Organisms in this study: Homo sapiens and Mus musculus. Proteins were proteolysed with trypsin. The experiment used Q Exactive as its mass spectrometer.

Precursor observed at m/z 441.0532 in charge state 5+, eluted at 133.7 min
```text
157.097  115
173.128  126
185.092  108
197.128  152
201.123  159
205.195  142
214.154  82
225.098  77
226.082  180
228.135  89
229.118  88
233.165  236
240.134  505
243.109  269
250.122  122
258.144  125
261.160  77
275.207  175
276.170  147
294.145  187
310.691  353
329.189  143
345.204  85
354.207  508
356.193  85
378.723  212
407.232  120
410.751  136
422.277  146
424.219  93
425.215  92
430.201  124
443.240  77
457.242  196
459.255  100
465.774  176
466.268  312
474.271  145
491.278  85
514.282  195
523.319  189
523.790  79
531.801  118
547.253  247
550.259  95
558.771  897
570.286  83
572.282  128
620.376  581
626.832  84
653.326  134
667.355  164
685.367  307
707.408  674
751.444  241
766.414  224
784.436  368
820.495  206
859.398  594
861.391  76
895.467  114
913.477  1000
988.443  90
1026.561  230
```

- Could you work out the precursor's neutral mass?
  2200.230 Da, found by subtracting 1.00728 from the m/z and multiplying the difference by 5.

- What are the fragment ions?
  - y2, 275.207
- y3, 422.277
- y4, 523.319
- y5, 620.376
- y5 2+, 310.691
- y6, 707.408
- y6 2+, 354.207
- y7, 820.495
- y7 2+, 410.751
- y9 2+, 531.801
- b2, 261.160
- b5, 572.282
- b6, 685.367
- b7, 784.436
- b8, 913.477
- b8 2+, 457.242
- b9, 1026.561
- y6-H2O 2+, 345.204
- y8-H2O 2+, 465.774
- y8-NH3 2+, 466.268
- b6-H2O, 667.355
- b8-H2O, 895.467
- a2, 233.165
- int. SP-CO, 157.097
- int. LS-CO, 173.128
- int. SP, 185.092
- int. LS, 201.123
- int. SH, 225.098
- int. LN, 228.135
- int. VE, 229.118
- int. NQ, 243.109
- int. FK, 276.170
- int. LNQ, 356.193
- int. LSHS, 425.215
- int. PTFK, 474.271

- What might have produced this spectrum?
  - FLSHSLVELLNQISPTFKK (prob. 99%)